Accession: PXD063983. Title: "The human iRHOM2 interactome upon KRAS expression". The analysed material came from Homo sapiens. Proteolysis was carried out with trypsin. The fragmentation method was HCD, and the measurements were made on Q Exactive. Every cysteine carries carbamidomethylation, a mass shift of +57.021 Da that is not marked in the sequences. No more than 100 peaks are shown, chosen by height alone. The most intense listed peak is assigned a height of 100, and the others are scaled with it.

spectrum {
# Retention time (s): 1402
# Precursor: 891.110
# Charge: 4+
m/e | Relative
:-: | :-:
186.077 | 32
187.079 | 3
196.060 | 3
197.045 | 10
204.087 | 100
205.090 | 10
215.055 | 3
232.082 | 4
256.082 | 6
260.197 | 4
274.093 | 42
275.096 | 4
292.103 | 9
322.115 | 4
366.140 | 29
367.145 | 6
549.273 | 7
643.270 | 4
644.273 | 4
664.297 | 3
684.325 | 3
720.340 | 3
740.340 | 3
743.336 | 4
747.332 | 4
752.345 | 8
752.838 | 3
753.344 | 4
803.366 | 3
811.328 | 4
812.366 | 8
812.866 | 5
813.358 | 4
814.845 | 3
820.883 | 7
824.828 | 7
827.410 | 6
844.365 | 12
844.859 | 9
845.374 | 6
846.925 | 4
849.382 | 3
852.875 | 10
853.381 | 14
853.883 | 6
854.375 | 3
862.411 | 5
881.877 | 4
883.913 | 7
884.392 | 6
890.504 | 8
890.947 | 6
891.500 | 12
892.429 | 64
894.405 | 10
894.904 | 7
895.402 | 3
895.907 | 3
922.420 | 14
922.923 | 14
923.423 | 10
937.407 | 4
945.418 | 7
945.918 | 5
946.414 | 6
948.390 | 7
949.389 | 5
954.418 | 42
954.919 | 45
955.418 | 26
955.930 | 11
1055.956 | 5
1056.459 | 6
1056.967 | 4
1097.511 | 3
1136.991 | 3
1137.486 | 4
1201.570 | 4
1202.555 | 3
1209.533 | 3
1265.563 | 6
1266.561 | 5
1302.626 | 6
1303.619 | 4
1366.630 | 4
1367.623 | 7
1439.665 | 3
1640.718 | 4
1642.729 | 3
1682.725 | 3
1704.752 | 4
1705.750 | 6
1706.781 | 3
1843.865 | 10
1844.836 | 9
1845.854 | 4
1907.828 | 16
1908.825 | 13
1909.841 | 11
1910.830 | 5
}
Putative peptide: SNHTGFLHM(ox)DCEIK, glycosylated (about 1857 Da of glycan, composition uncertain), 90%
Measured neutral mass: 3560.411 Da
Peak labels: 204.087 is oxonium HexNAc | 954.919 is Y1^2+i | 954.418 is Y1^2 | 274.093 is oxonium NeuAc-H2O | 186.077 is oxonium HexNAc-H2O | 366.140 is oxonium HexHexNAc | 955.418 is Y1^2+2i | 1907.828 is Y1 | 853.381 is Y0^2+i | 1908.825 is Y1+i | 1909.841 is Y1+2i | 852.875 is Y0^2 | 205.090 is oxonium HexNAc+i | 894.405 is b8 | 292.103 is oxonium NeuAc | 752.345 is y12^2 | 549.273 is y4 | 1367.623 is y11+i | 948.390 is y7 | 1265.563 is y10 | 853.883 is Y0^2+2i | 1705.750 is Y0+i | 884.392 is y7-CH4SO | 1056.459 is Y2^2+i | 367.145 is oxonium HexHexNAc+i | 1910.830 is Y1+3i | 1266.561 is y10+i | 949.389 is y7+i | 1055.956 is Y2^2 | 260.197 is y2 | 1056.967 is Y2^2+2i | 275.096 is oxonium NeuAc-H2O+i | 322.115 is b3-NH3 | 1366.630 is y11 | 1704.752 is Y0 | 1137.486 is Y3^2+i | 1201.570 is y10-CH4SO | 747.332 is y6-CH4SO | 811.328 is y6 | 743.336 is y12-H2O^2 | 1439.665 is y12-CH4SO | 664.297 is y5 | 720.340 is y12-CH4SO^2 | 740.340 is b7-NH3 | 895.402 is b8+i | 187.079 is oxonium HexNAc-H2O+i | 1136.991 is Y3^2